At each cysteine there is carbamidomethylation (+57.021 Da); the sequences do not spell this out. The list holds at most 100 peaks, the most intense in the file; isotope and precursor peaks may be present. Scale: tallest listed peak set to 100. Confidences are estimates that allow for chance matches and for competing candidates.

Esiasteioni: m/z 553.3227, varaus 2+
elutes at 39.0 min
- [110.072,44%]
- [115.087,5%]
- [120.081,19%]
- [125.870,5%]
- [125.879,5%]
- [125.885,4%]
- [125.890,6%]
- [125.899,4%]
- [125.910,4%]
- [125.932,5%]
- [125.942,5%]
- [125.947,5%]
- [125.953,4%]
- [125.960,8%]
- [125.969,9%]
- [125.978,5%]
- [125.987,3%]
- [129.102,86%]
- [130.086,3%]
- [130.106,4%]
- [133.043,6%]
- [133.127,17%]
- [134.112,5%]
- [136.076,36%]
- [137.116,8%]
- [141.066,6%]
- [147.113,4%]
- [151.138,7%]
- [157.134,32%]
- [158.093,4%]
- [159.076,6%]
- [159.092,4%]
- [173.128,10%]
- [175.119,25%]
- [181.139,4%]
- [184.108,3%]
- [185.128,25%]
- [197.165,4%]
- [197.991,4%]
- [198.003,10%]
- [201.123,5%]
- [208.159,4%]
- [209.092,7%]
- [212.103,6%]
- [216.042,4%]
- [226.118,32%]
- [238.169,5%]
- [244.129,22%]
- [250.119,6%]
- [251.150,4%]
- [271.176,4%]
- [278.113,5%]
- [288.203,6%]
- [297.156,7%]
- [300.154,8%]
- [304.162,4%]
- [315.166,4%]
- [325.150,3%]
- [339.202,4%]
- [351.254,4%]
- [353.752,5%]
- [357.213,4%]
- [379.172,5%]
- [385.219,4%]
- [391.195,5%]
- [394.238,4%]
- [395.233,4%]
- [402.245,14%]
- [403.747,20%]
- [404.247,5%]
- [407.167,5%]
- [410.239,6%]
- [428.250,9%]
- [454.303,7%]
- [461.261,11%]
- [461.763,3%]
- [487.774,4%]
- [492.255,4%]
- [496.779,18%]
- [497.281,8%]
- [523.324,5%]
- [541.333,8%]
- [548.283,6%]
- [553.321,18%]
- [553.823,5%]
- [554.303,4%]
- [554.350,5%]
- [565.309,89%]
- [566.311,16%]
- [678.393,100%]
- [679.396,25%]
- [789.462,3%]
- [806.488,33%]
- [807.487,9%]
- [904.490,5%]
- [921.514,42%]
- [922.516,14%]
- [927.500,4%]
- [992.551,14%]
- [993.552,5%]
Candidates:
#1 LADKLYNLR, probability 99%
Mods: none | Chemical formula: C50H84N14O14 | Bonds covered: 8 of 8 | Organism: Homo sapiens | Order not fixed by the main ion series: none
Annotated peaks:
136.076,immonium Y
157.134,a2
158.093,y1-NH3
175.119,y1
185.128,b2
244.129,DK internal
250.119,YN-CO internal
271.176,y2-NH3
278.113,YN internal
288.203,y2
300.154,b3
315.166,ADK internal
357.213,DKL internal
385.219,y3-NH3
391.195,LYN internal
395.233,y6-NH3 2+
402.245,y3
403.747,y6 2+
404.247,y6 2+ M+1
410.239,b4-H2O
428.250,b4
461.261,y7 2+
461.763,y7 2+ M+1
487.774,y8-H2O 2+
496.779,y8 2+
497.281,y8 2+ M+1
523.324,b5-H2O
541.333,b5
548.283,y4-NH3
553.321,precursor 2+
553.823,precursor 2+ M+1
565.309,y4
566.311,y4 M+1
678.393,y5
679.396,y5 M+1
789.462,y6-NH3
806.488,y6
807.487,y6 M+1
904.490,y7-NH3
921.514,y7
922.516,y7 M+1
992.551,y8
993.552,y8 M+1

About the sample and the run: The sample under study is from Homo sapiens. Sample conditions: strain: Daudi; material: Burkitt lymphoma cells; extract: phosphotyrosine enrichment; method: Q Exactive LC-MS/MS. Digestion was done with trypsin. Frag. method: HCD.